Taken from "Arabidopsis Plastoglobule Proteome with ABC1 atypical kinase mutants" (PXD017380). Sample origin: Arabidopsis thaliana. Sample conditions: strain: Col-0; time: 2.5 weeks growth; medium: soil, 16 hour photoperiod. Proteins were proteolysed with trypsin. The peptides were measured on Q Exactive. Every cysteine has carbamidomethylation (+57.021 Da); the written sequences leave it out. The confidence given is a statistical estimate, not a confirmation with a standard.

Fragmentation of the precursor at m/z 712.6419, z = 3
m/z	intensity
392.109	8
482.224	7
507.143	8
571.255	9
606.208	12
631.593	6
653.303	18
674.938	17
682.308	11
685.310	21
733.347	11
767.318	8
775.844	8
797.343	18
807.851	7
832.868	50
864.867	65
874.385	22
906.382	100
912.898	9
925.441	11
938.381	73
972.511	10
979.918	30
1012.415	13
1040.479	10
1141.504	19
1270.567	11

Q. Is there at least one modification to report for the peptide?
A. Yes, namely oxidation on M3 and oxidation on M17.

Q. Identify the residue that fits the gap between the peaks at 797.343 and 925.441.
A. With a residue mass of 128.095, lysine (K) matches the gap of 128.098.

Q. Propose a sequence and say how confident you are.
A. LFM[Oxidation]DEDVETDKDEASTM[Oxidation]K
Confidence: 0.99

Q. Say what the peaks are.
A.
y4: 482.224
y6: 682.308
y7: 797.343
y8: 925.441
y10: 1141.504
y10++: 571.255
y11: 1270.567
y12++: 685.310
y15++: 864.867
y16++: 938.381
y15-CH4SO++: 832.868
y16-CH4SO++: 906.382
int(M[Oxidation]DED): 507.143

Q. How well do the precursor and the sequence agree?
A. Compared with the calculated m/z (712.6380), the error amounts to +5.4 ppm.

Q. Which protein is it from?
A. Protein disulfide isomerase pTAC5, chloroplastic (PTAC5, A1A6M1), residues 242 to 259; the same sequence is also encoded elsewhere (other genes: 4).